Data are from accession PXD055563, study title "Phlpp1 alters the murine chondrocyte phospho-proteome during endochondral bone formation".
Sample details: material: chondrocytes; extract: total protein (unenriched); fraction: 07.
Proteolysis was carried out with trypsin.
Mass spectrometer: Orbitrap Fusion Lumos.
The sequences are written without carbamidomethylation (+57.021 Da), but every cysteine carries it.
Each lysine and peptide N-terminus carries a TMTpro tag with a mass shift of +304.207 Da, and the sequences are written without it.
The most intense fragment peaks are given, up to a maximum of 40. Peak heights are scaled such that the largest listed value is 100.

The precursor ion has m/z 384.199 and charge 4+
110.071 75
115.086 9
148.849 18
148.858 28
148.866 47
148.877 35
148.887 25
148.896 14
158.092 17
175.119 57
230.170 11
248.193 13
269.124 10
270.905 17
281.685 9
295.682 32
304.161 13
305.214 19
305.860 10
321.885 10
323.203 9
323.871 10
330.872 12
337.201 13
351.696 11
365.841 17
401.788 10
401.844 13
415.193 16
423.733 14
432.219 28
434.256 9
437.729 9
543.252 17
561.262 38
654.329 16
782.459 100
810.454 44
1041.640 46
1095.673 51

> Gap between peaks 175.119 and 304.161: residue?
Measured gap 129.042 versus residue mass 129.043: a match to glutamate (E).

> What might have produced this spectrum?
1. ERM[Oxidation]HVEQER | 99%

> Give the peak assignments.
ion	m/z
imm(H)	110.07
y1-NH3	158.09
y1	175.12
b2^2	295.68
y2	304.16
intact tag	305.21
y3-NH3	415.19
y3	432.22
b1	434.26
b4^2	437.73
y4-H2O	543.25
y4	561.26
b4-CH4SO	810.45

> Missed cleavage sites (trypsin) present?
missed=1; after R2.

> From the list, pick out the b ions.
b1, b2 and b4.

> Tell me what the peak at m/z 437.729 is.
m/z 437.729 is labelled b4^2, which refers to the first 4 residues (ERMH), charge 2+.